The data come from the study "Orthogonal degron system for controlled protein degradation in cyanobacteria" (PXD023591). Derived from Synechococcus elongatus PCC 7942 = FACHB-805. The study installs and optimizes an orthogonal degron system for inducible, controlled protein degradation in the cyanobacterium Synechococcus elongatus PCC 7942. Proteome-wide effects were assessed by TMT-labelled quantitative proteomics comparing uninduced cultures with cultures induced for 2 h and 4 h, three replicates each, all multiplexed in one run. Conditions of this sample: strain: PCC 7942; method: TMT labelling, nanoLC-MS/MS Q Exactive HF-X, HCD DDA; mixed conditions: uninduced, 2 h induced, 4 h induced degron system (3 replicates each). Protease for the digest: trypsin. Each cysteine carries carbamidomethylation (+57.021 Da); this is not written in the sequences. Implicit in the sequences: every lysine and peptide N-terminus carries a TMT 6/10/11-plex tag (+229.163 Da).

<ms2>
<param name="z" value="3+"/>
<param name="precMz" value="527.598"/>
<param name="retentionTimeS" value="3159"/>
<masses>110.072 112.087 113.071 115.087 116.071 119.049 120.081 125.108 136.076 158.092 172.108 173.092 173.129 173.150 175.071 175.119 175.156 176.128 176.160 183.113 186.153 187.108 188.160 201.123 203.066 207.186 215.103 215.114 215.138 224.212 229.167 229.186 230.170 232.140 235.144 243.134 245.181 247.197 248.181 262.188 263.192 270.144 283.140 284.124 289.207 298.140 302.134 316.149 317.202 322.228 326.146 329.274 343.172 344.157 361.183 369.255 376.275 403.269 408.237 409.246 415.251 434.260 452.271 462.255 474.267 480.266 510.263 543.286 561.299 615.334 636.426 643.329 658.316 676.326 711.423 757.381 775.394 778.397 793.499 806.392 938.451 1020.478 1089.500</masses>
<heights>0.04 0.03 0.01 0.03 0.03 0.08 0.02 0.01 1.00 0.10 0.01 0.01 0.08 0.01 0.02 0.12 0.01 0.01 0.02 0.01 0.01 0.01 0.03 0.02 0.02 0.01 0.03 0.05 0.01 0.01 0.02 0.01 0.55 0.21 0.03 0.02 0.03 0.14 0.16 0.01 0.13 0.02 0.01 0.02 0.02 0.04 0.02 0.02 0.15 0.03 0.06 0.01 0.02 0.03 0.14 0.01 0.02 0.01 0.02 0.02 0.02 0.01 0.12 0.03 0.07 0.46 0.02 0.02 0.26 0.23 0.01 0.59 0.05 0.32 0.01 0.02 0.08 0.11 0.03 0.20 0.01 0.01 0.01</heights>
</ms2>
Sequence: SYYYVDSIEGR [0.99]
Modified residues: only the fixed ones
Chemical formula: C69[13C]4H106N15[15N]O23
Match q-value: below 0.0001
Ion assignments: {"Imm-Y": 136.076, "b3": 643.329, "tag ion": 230.170, "b2": 480.266, "y6": 676.326, "y5": 561.299, "a3": 615.334, "y2": 232.140, "b4": 806.392, "b1": 317.202, "y3": 361.183, "y1": 175.119, "a2": 452.271, "a4": 778.397, "y1-NH3": 158.092, "SI-CO internal": 173.129, "y7": 775.394, "y4": 474.267, "y2-NH3": 215.114, "y6-H2O": 658.316, "DSI-H2O internal": 298.140, "y3-NH3": 344.157, "Imm-R-NH3": 112.087, "b2-H2O": 462.255, "VD internal": 215.103, "a1": 289.207, "SI internal": 201.123, "DS-CO internal": 175.071, "DS internal": 203.066, "y3-H2O": 343.172, "VDS-H2O internal": 284.124, "y5-H2O": 543.286, "VDS internal": 302.134, "IE internal": 243.134, "y7-H2O": 757.381, "DSI internal": 316.149, "b6": 1020.478, "y8": 938.451, "VD-CO internal": 187.108, "SI-H2O internal": 183.113, "b7-H2O": 1089.500, "IE-CO internal": 215.138}